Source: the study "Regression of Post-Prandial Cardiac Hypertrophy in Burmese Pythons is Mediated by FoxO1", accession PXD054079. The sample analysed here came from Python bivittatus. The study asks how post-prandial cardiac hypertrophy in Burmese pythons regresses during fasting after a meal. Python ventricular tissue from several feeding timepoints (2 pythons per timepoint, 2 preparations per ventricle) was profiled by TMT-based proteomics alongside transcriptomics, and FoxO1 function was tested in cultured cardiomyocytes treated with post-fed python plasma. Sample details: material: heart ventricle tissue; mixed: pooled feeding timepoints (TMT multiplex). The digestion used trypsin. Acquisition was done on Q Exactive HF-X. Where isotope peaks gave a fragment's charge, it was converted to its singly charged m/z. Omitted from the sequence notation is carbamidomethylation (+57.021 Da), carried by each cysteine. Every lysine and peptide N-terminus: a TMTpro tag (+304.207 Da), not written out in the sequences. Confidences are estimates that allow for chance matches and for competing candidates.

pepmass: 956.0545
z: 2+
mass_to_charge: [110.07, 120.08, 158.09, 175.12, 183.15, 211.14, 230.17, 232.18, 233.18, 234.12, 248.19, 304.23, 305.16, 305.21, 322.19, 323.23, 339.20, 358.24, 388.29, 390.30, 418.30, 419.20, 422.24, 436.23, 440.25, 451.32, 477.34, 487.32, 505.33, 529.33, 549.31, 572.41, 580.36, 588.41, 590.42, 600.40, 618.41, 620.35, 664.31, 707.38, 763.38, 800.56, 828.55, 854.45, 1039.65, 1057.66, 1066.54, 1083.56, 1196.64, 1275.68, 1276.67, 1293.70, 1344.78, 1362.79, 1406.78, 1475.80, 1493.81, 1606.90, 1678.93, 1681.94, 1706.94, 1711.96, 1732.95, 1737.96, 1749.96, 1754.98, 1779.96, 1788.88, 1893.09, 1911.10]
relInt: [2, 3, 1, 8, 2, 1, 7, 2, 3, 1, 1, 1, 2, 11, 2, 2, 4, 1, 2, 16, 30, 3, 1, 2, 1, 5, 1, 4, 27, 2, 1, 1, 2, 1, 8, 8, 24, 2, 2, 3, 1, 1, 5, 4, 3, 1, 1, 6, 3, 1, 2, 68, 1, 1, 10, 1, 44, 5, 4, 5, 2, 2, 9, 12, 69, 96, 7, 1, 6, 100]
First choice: ISLPIQTFSAINFR 0.99
Modified residues: only the fixed ones | Explained intensity: 62% | Backbone bonds with an ion: 12 of 13 | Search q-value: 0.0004 | Source protein: Desmin (DES, A0A9F2KTA2) | Protein's organism: Python bivittatus | Residues whose order the peaks leave open: Q6-T7
What each peak is:
175.12 y_1
322.19 y_2
436.23 y_3
549.31 y_4
620.35 y_5
707.38 y_6
854.45 y_7
1083.56 y_9
1196.64 y_10
1293.70 y_11
1406.78 y_12
1493.81 y_13
418.30 b_1
505.33 b_2
618.41 b_3
828.55 b_5
1057.66 b_7
1362.79 b_10
158.09 y_1-NH3
305.16 y_2-NH3
419.20 y_3-NH3
1066.54 y_9-NH3
1275.68 y_11-H2O
1276.67 y_11-NH3
1475.80 y_13-H2O
487.32 b_2-H2O
600.40 b_3-H2O
1039.65 b_7-H2O
1344.78 b_10-H2O
390.30 a_1
477.34 a_2
590.42 a_3
800.56 a_5
1911.10 prec
183.15 internal LP-CO
211.14 internal LP
339.20 internal PIQ
440.25 internal PIQT
120.08 imm(F)
305.21 cleaved tag